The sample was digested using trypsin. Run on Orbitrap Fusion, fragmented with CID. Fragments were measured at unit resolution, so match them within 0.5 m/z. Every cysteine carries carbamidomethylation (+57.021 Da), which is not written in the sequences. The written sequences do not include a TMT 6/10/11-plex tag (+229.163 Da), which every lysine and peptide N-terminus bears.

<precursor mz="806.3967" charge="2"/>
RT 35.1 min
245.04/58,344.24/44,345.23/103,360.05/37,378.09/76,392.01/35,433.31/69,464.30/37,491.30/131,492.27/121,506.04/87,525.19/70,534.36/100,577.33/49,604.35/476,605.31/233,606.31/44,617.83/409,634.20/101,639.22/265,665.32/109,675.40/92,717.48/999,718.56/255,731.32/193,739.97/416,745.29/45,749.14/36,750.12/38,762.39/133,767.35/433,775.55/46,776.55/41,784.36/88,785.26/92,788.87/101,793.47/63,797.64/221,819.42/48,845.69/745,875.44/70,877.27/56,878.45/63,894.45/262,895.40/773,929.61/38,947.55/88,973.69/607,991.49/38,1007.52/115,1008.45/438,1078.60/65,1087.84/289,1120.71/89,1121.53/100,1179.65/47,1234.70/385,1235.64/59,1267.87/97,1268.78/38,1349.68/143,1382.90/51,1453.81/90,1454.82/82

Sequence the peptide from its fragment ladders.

In neutral form, the 2+ precursor at m/z 806.3967 has a mass of 1610.779 Da.

Series: y; read from: C-terminus; start: water plus a proton (19.018):
y? 378.09: +359.07 = a stretch of undetermined residues
y? 525.19: +147.10 = F
y? 639.22: +114.03 = N
y? 767.35: +128.13 = Q
y? 895.40: +128.05 = Q
y? 1008.45: +113.05 = L/I
y? 1121.53: +113.08 = L/I
The gap from the last y ion to the whole peptide (MH+) is 490.26, which corresponds to a gap that fits C(+57.02) + T, or F + N, or M(+15.99) + N, after taking off the terminal +229.16 (order open)

Start at 1.007 (a proton) and follow the b series from the N-terminus:
b1 344.24: +343.23 = N with the terminal +229.16
b2 491.30: +147.06 = F
b3 604.35: +113.05 = L/I
b4 717.48: +113.13 = L/I
b5 845.69: +128.21 = Q
b6 973.69: +128.00 = Q
b8 1234.70: +261.01 = a gap that fits C(+57.02) + T, or F + N, or M(+15.99) + N (order open)
b9 1349.68: +114.98 = D
End of the b ladder to MH+ - H2O: 244.10 = a gap that fits D + E, or F + P, or L/I + M, or M(+15.99) + P (order open)

Putting the steps together: NFLLQQNFD{244.10}. This is not a full sequence. Each L may be isoleucine.

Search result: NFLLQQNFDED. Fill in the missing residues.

244.10 Da is ED, whose residues add up to 244.070.
The peptide's calculated mass is 1610.778 Da.

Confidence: 99%
Peak identities: y3 at 378.09; y4 at 525.19; y5 at 639.22; y6 at 767.35; y7 at 895.40; y8 at 1008.45; y9 at 1121.53; b1 at 344.24; b2 at 491.30; b3 at 604.35; b4 at 717.48; b5 at 845.69; b6 at 973.69; b8 at 1234.70; b9 at 1349.68; y2-H2O at 245.04; y3-H2O at 360.05; y7-H2O at 877.27; y7-NH3 at 878.45; y8-NH3 at 991.49; p-H2O(2+) at 797.64; b3 iso1 at 605.31; b4 iso1 at 718.56; b8 iso1 at 1235.64